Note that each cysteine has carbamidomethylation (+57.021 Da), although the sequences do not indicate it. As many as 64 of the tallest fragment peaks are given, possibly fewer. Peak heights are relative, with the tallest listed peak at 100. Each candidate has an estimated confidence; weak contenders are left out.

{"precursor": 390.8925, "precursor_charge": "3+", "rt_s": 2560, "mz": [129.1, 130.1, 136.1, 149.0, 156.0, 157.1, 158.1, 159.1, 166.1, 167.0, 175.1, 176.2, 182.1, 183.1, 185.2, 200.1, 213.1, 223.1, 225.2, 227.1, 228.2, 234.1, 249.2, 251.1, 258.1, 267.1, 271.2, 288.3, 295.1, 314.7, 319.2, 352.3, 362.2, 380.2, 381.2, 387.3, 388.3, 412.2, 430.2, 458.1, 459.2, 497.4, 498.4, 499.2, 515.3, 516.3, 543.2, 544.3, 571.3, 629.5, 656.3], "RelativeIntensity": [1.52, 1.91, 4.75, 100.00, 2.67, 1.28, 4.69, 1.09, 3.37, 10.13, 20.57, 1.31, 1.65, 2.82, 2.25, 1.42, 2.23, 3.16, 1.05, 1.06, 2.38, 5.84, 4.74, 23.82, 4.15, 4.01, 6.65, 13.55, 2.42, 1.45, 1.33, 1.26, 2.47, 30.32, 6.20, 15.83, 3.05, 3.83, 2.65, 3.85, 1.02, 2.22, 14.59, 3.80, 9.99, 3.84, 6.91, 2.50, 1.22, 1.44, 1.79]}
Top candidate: LHEYLQVLR
Est. probability: 0.99
Chemical formula: C54H87N15O14; Theoretical neutral mass: 1169.6557 Da; Error: -0.0 ppm; Intensity explained: 50%; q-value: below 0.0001; Stretches of unproven order: L1-H2
Peaks accounted for: 380.2 -> b3+, 251.1 -> b2+, 175.1 -> y1+, 387.3 -> y3+, 498.4 -> y4-NH3+ or b8++, 288.3 -> y2+, 515.3 -> y4+, 543.2 -> b4+, 271.2 -> y2-NH3+, 381.2 -> b3+ iso1, 136.1 -> imm. Y, 158.1 -> y1-NH3+, 258.1 -> y4++, 516.3 -> y4+ iso1, 223.1 -> a2+, 388.3 -> y3+ iso1, 544.3 -> b4+ iso1, 362.2 -> b3-H2O+, 656.3 -> b5+

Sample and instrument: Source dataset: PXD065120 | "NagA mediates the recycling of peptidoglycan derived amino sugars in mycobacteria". organism=Mycolicibacterium smegmatis. Experimental condition: material: whole cells; medium: Middlebrook 7H9; time: mid-exponential phase (OD600 0.8); genotype: wild type. Enzyme: trypsin. Data were collected on Orbitrap Fusion. The fragment scans are low resolution (about ±0.5 m/z).